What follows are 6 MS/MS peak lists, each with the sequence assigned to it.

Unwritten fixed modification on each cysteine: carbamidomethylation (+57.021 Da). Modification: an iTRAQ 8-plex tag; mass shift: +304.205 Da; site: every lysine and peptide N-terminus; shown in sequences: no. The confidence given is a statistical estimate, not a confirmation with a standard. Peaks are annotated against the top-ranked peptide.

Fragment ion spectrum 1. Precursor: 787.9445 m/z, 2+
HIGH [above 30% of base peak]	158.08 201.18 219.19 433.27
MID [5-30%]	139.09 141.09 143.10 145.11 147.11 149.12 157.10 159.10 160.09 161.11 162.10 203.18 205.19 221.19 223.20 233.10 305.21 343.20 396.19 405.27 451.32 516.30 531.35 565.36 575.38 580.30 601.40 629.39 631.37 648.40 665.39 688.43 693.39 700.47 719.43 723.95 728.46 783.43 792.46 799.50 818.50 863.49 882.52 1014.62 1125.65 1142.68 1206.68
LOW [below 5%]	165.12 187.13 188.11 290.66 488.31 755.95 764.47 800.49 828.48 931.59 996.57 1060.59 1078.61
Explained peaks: {"y1 +K": 451.32, "y2 +N": 565.36, "y4 +AM(ox)": 783.43, "b1 +Q": 433.27, "b2 +M(ox)": 580.30, "b3 +I": 693.39, "b4 +V": 792.46, "b5 +A": 863.49, "y3-CH4SO": 648.40, "y4-CH4SO": 719.43, "y5-CH4SO": 818.50, "y7-CH4SO": 1078.61, "b2-CH4SO": 516.30, "b3-CH4SO": 629.39, "b4-CH4SO": 728.46, "b5-CH4SO": 799.50, "a1": 405.27, "a3": 665.39, "a4": 764.47}
Possible identities:
- QM(ox)IVAM(ox)NK, secure
Bonds covered: 7 of 7
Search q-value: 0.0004
Source protein: Elongation factor 1 alpha (Q5EUA2)

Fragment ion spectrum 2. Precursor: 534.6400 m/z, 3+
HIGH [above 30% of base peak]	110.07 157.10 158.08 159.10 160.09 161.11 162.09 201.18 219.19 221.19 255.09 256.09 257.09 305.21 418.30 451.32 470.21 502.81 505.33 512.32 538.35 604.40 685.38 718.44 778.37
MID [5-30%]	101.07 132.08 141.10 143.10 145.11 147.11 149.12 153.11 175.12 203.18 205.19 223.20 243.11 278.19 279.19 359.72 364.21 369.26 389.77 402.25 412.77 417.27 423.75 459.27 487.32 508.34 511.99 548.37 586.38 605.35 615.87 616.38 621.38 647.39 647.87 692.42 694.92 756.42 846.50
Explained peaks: {"y1 +K": 451.32, "y2 +S": 538.35, "y3 +M(ox)": 685.38, "y4 +A": 756.42, "b1 +L": 418.30, "b2 +S": 505.33, "b3 +V": 604.40, "b4 +N": 718.44, "b5 +Q": 846.50, "y3-CH4SO": 621.38, "y4-CH4SO": 692.42, "b2-H2O": 487.32, "b3-H2O": 586.38, "Q immonium": 101.07, "whole tag": 305.21}
Possible identities:
- LSVNQAM(ox)SK, secure
Bonds covered: 8 of 8
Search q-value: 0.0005
Source protein: Uncharacterized protein (PTTT1_LOCUS9368, A0A8J9X410)

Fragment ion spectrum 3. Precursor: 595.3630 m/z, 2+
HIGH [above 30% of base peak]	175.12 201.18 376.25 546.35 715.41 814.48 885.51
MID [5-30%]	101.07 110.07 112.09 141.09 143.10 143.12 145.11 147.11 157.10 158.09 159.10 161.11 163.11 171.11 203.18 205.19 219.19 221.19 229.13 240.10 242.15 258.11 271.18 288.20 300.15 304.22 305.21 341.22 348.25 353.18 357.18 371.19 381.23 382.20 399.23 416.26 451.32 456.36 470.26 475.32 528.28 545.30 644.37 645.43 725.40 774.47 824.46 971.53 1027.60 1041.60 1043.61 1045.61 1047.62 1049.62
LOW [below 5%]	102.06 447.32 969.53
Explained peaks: {"y1 +R": 175.12, "y2 +L": 288.20, "y3 +Q": 416.26, "y4 +E": 545.30, "y5 +V": 644.37, "y6 +A": 715.41, "y7 +V": 814.48, "b1 +A": 376.25, "b2 +V": 475.32, "b3 +A": 546.35, "b4 +V": 645.43, "b5 +E": 774.47, "y1-NH3": 158.09, "y2-NH3": 271.18, "y3-NH3": 399.23, "y4-NH3": 528.28, "a1": 348.25, "a2": 447.32, "VA-CO internal": 143.12, "VA internal": 171.11, "EQ-H2O internal": 240.10, "QL internal": 242.15, "EQ internal": 258.11, "AVE internal": 300.15, "EQL-H2O internal": 353.18, "VEQ internal": 357.18, "EQL internal": 371.19, "VEQL internal": 470.26, "Q immonium": 101.07, "E immonium": 102.06, "R-NH3 immonium": 112.09}
Possible identities:
- AVAVEQLR, secure
Bonds covered: 7 of 7
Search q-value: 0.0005
Source protein: CHORD domain-containing protein (PTTT1_LOCUS38897, A0A8J9TTU7)

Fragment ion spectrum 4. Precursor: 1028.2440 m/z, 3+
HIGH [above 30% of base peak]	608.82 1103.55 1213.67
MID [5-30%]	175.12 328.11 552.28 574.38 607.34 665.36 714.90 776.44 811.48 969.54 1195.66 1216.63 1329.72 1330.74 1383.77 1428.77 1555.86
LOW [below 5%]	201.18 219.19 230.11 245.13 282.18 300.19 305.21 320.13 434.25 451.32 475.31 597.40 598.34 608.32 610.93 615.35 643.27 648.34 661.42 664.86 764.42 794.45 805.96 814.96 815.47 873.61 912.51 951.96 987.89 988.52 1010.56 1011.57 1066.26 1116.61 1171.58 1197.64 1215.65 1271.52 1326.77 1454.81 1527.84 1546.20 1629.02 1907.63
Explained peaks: {"y1 +R": 175.12, "y8": 811.48, "y9 +T": 912.51, "y10 +G": 969.54, "y11 +F": 1116.61, "y12 +P": 1213.67, "y12^2": 607.34, "y13 +L": 1326.77, "y14 +G": 1383.77, "y15 +A": 1454.81, "y16 +T": 1555.86, "b2 +GL": 475.31, "b3 +V": 574.38, "b4 +S": 661.42, "b5 +D": 776.44, "b7 +PD": 988.52, "b8 +D": 1103.55, "b9 +L": 1216.63, "b10 +L": 1329.72, "b11 +V": 1428.77, "b12 +V": 1527.84, "y8-NH3": 794.45, "y12-H2O": 1195.66, "y12-H2O^2": 598.34, "TAG internal": 230.11, "PF internal": 245.13, "DPD internal": 328.11, "whole tag": 305.21}
Possible identities:
- GLVSDPDDLLVVTAGLPFGTPGAANIIR, secure
Bonds covered: 19 of 27
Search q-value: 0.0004

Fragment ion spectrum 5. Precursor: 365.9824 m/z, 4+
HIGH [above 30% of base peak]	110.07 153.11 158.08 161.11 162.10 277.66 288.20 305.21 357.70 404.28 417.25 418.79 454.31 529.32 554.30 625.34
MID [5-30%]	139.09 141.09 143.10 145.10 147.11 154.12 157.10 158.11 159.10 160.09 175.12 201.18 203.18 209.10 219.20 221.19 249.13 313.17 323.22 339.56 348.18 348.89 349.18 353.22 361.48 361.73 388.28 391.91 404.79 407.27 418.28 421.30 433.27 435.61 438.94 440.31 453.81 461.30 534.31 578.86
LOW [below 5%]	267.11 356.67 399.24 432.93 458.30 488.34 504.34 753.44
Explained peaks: {"y1 +R": 175.12, "y2 +L": 288.20, "y3 +E": 417.25, "y4 +H": 554.30, "y4^2": 277.66, "y5 +A": 625.34, "y5^2": 313.17, "y6^2 +K": 529.32, "y6^3": 353.22, "b1 +V": 404.28, "b2^2 +K": 418.79, "b3^2 +A": 454.31, "b4^3 +H": 348.89, "b5^3 +E": 391.91, "y3-H2O": 399.24, "b5-NH3^2": 578.86, "p-H2O^4": 361.48, "p-NH3^4": 361.73, "AH internal": 209.10, "HE internal": 267.11, "KA internal": 504.34, "H immonium": 110.07}
Possible identities:
- VKAHELR, secure
Bonds covered: 6 of 6
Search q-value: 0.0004
Source protein: 60S ribosomal protein L35 (PTTT1_LOCUS55209, A0A8J9SYQ6)

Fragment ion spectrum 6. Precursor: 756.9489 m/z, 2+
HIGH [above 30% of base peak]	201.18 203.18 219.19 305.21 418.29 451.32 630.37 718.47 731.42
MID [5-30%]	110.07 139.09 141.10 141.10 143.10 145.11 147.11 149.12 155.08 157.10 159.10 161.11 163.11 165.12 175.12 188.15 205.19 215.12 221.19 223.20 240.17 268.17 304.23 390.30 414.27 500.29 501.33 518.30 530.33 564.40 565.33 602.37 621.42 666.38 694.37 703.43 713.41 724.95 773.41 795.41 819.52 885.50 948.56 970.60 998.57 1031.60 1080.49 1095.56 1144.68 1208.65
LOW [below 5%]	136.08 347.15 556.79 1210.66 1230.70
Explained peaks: {"y1 +K": 451.32, "y2 +L": 564.40, "y3 +G": 621.42, "y4 +P": 718.47, "y5 +T": 819.52, "y6 +E": 948.56, "b1 +L": 418.29, "b2 +M(ox)": 565.33, "b3 +E": 694.37, "b4 +T": 795.41, "y7-CH4SO": 1031.60, "b2-CH4SO": 501.33, "b3-CH4SO": 630.37, "b4-CH4SO": 731.42, "b6-CH4SO": 885.50, "b7-CH4SO": 998.57, "a1": 390.30, "a3": 666.38, "p-CH4SO^2": 724.95, "PGL internal": 268.17, "whole tag": 305.21}
Possible identities:
- LM(ox)ETPGLK, secure
Bonds covered: 7 of 7
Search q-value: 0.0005
Source protein: Phosphoenolpyruvate/phosphate translocator (Tpt1, Q84XB7)

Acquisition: The biological source of the sample is Phaeodactylum tricornutum. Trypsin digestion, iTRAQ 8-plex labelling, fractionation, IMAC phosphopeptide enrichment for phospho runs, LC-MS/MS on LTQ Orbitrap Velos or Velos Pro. The proteins underwent trypsin digestion. Source instrument: LTQ Orbitrap Velos.